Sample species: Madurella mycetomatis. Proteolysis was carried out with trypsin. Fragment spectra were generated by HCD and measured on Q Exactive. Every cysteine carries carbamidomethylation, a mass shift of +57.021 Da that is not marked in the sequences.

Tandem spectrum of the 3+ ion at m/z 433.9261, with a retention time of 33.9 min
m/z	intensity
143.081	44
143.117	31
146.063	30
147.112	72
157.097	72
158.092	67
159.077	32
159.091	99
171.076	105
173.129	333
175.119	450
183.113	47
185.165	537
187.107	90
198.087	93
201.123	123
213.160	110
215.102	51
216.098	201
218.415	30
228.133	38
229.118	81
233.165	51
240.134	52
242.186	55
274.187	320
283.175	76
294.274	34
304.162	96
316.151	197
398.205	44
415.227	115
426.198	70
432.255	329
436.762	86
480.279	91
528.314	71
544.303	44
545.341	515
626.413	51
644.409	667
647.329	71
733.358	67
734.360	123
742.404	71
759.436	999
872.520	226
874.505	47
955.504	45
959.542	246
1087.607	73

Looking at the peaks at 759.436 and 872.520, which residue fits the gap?
For a gap of 113.084, the match is leucine or isoleucine (L/I), with residue mass 113.084.

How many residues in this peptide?
Length: 12 residues.

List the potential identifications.
  IVGASLDVIKER - 0.99

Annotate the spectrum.
175.12: y1, 304.16: y2, 432.26: y3, 545.34: y4, 644.41: y5, 759.44: y6, 872.52: y7, 436.76: y7²⁺, 480.28: y8²⁺, 1087.61: y10, 544.30: y10²⁺, 213.16: b2, 158.09: y1-NH3, 415.23: y3-NH3, 528.31: y4-NH3, 742.40: y6-NH3, 185.17: a2, 242.19: a3, 157.10: internal VG, 159.08: internal AS, 173.13: internal SL-CO, 183.11: internal SL-H2O, 187.11: internal DV-CO, 198.09: internal GAS-H2O, 201.12: internal SL, 215.10: internal DV, 216.10: internal GAS, 228.13: internal VGA, 229.12: internal LD, 316.15: internal SLD